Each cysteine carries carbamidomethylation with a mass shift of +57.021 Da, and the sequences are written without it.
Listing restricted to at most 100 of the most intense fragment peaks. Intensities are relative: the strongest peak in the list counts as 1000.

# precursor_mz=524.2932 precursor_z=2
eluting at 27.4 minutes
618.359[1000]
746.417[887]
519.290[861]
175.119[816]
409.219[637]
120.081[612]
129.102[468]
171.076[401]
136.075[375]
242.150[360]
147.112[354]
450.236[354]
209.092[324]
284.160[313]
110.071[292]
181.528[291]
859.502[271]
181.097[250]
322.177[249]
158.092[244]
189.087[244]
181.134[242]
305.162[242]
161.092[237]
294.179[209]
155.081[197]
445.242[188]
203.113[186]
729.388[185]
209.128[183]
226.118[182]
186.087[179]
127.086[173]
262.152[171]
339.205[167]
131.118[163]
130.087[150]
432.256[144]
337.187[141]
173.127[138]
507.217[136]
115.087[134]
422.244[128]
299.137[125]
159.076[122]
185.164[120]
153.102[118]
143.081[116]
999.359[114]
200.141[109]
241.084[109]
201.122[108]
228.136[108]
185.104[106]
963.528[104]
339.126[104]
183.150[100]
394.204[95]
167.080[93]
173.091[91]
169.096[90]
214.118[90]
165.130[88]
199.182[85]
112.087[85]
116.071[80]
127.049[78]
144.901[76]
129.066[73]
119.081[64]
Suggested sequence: TSIQVSGISR
Probability correct: 0.99
PTMs: none
Theoretical neutral mass: 1046.5720 Da
Precursor error: -0.2 ppm
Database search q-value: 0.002
Source protein: Protein mono-ADP-ribosyltransferase PARP14 (Parp14, Q2EMV9)
Residues: 1509-1518
Peak identities: 618.359 = y6, 746.417 = y7, 519.290 = y5, 175.119 = y1, 171.076 = b2-H2O, 284.160 = b3-H2O, 859.502 = y8, 158.092 = y1-NH3, 189.087 = b2, 161.092 = a2, 729.388 = y7-NH3, 262.152 = y2, 432.256 = y4, 112.087 = immonium R-NH3

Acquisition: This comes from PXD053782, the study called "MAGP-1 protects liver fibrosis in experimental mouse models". The origin of the sample is Mus musculus. The sample: material: liver extracellular matrix scaffold; genotype: wild type (Mfap2+/+ littermate); treatment: carbon tetrachloride (CCl4) injection; time: 8 weeks of CCl4; extract: decellularized insoluble matrix, in-solution digest. The proteins were cleaved with trypsin. Fragmentation by HCD; spectra measured on LTQ Orbitrap Elite.